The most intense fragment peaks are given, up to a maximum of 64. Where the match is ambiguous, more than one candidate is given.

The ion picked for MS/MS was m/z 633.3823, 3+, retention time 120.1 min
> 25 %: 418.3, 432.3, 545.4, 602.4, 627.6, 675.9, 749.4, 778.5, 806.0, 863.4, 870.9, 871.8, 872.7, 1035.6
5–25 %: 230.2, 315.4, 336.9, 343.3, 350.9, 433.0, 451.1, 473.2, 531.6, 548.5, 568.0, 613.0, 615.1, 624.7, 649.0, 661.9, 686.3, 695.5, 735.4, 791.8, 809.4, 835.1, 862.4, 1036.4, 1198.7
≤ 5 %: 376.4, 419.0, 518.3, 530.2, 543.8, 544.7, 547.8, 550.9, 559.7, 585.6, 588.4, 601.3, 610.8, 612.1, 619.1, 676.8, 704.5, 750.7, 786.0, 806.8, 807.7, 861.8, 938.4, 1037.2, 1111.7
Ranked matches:
  (tmt)-IK(tmt)YPENFFILR, probability 99%
Molecular formula: C87[13C]8H146N18[15N]2O20
Calculated mass: 1897.1231 Da
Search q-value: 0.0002
Protein's organism: Paratrimastix pyriformis
Precursor neutral mass: 1897.125 Da
Fragment ions: {"y4": 548.5, "y5": 695.5, "y6": 809.4, "y7": 938.4, "y8": 1035.6, "y8++": 518.3, "y9": 1198.7, "y10++": 778.5, "b1": 343.3, "b2++": 350.9, "b3": 863.4, "b3++": 432.3, "b5++": 545.4, "b6++": 602.4, "b7++": 675.9, "b8++": 749.4, "b9++": 806.0, "b10++": 862.4, "a1": 315.4, "precursor-H2O+++": 627.6, "y8 isotope": 1036.4}

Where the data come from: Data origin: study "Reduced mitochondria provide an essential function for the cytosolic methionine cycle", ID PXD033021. Organism of origin: Paratrimastix pyriformis. Sample details: material: cells; tmt channels: differential centrifugation subcellular fractions (LOPIT). For digestion, trypsin was used. The instrument was Orbitrap Fusion, and the fragmentation method was CID. Fragment masses are of low resolution, good to about 0.5 m/z.